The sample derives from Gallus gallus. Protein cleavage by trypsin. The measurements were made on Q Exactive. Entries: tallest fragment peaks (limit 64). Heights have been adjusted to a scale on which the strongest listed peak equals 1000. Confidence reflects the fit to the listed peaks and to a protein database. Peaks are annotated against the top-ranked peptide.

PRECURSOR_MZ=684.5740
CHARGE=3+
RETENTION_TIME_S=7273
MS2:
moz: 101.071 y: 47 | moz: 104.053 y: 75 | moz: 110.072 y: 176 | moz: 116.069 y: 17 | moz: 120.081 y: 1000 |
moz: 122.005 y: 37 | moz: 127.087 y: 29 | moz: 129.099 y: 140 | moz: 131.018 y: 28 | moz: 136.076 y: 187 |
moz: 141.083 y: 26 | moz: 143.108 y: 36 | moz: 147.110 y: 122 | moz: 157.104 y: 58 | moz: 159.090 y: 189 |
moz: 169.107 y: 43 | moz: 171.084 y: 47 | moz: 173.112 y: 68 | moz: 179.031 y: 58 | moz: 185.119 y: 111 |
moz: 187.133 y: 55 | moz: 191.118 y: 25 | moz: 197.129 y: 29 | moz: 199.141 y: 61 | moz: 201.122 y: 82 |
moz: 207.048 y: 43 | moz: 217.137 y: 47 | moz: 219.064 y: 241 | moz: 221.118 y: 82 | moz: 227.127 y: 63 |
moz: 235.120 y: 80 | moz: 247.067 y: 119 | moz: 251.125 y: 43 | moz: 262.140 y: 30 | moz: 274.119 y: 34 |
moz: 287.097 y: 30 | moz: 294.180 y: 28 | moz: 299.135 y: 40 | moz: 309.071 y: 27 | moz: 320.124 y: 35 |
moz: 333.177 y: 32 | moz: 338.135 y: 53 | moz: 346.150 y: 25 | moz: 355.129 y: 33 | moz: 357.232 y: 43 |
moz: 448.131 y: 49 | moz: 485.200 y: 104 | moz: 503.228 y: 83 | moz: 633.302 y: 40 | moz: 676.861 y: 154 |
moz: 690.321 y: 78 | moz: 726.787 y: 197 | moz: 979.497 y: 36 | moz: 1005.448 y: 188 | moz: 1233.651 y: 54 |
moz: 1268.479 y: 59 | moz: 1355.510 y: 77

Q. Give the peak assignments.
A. 147.110 [y1 +K], 262.140 [y2 +D], 333.177 [y3 +A], 633.302 [y5 +HY], 690.321 [y6 +G], 1005.448 [y9 +PSM], 503.228 [y9^2+], 1268.479 [y12 +GGC[Methylthio]], 1355.510 [y13 +S], 726.787 [y14^2+ +P], 179.031 [a2], 299.135 [int PSGG], 448.131 [int PSGGC[Methylthio]], 104.053 [M immonium], 110.072 [H immonium], 120.081 [F immonium], 136.076 [Y immonium]

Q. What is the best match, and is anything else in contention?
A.
1) GC[Methylthio]FPC[Methylthio]PSGGC[Methylthio]PSMGHYADK | very high, 99%

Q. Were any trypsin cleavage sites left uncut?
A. Zero.

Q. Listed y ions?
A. y1, y2, y3, y5, y6, y9, y12, y13 and y14.

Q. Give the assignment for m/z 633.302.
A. mz=633.302; ion=y5; description=the last 5 residues (HYADK), charge 1+